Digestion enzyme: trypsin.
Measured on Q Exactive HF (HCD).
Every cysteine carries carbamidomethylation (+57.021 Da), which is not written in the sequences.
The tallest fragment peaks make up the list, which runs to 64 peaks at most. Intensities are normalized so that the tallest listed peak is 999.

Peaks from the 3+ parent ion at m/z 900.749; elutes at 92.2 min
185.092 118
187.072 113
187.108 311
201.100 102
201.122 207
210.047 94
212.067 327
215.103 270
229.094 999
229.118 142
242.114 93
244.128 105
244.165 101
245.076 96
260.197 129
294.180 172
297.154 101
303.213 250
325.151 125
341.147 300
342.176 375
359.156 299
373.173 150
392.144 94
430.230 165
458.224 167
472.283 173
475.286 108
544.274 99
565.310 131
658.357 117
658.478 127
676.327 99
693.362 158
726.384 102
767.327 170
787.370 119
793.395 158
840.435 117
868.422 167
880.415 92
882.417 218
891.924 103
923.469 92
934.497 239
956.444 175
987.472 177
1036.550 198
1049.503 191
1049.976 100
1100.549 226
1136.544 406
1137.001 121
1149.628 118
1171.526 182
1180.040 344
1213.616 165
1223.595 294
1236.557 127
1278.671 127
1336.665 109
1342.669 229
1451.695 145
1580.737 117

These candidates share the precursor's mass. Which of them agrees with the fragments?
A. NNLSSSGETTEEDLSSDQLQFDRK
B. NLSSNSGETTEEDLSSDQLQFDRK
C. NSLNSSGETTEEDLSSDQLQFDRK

Option A.

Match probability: 99%
Peak identities: 201.100 is a2; 212.067 is b2-17; 229.094 is b2; 303.213 is y2; 325.151 is b3-17; 342.176 is b3; 565.310 is y4; 676.327 is y5-17; 693.362 is y5; 934.497 is y7; 956.444 is y16^2; 1049.503 is y18^2; 1136.544 is y9; 1171.526 is y21-17^2; 1180.040 is y21^2; 1223.595 is y10; 1236.557 is y22^2; 1336.665 is y11; 1451.695 is y12; 1580.737 is y13